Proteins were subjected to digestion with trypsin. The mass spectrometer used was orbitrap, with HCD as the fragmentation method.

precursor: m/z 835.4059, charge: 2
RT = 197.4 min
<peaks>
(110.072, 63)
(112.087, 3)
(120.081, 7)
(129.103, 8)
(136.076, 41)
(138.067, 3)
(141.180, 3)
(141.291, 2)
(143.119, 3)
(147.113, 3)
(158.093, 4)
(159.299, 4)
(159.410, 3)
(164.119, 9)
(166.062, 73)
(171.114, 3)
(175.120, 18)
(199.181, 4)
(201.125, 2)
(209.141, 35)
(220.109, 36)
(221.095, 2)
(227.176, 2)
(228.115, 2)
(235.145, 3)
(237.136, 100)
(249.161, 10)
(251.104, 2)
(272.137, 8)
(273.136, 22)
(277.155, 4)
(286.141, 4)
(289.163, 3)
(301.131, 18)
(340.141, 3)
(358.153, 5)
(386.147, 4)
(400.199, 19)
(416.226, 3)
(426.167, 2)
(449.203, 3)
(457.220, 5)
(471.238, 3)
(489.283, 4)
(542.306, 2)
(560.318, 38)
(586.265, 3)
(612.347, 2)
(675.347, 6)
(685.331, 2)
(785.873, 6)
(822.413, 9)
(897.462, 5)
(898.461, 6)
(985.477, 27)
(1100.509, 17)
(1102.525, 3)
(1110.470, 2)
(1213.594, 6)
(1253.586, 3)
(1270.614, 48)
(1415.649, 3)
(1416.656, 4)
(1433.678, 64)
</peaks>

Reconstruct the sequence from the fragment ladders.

With a charge of 2+, the precursor at m/z 835.4059 amounts to 1668.797 Da as a neutral molecule.

The y-ion series, read from the C-terminus, with a start of 19.018 (water plus a proton):
y1 175.120: +156.102 = R
y2 289.163: +114.043 = N
y4 489.283: +200.120 = possibly L/I + S, or T + V
y5 560.318: +71.035 = A
y6 675.347: +115.029 = D
y7 822.413: +147.066 = F
y8 985.477: +163.064 = Y
y9 1100.509: +115.032 = D
y10 1213.594: +113.085 = L/I
y11 1270.614: +57.020 = G
y12 1433.678: +163.064 = Y
From the last y ion to the whole peptide (MH+): 236.13 = possibly H + V

b series, read from the N-terminus, beginning at a proton (1.007):
b2 237.136: +236.129 = possibly H + V
b3 400.199: +163.063 = Y
b4 457.220: +57.021 = G
b6 685.331: +228.111 = possibly D + L/I, or E + V, or M + P

Partial sequence: [gap 236.129]YGLDYFDA[gap 200.120]NR. L = Leu or Ile.

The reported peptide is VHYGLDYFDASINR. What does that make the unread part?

VH weighs 236.127, for the gap of 236.129.
SI weighs 200.116, for the gap of 200.120.
Whole peptide: calculated 1668.790 Da, measured 1668.797.

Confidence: 99%
Ions assigned: 175.120 y1 +R, 289.163 y2 +N, 489.283 y4 +SI, 560.318 y5 +A, 675.347 y6 +D, 822.413 y7 +F, 985.477 y8 +Y, 1100.509 y9 +D, 1213.594 y10 +L, 1270.614 y11 +G, 1433.678 y12 +Y, 785.873 y13^2 +H, 237.136 b2 +VH, 400.199 b3 +Y, 457.220 b4 +G, 685.331 b6 +LD, 158.093 y1-NH3, 272.137 y2-NH3, 542.306 y5-H2O, 1253.586 y11-NH3, 1416.656 y12-NH3, 209.141 a2, 143.119 int GL-CO, 171.114 int GL, 201.125 int SI, 221.095 int YG, 273.136 int HY-CO, 286.141 int GLD, 301.131 int HY, 358.153 int HYG, 426.167 int DYF, 449.203 int YGLD, 471.238 int HYGL, 110.072 imm(H), 112.087 imm(R-NH3), 120.081 imm(F), 136.076 imm(Y)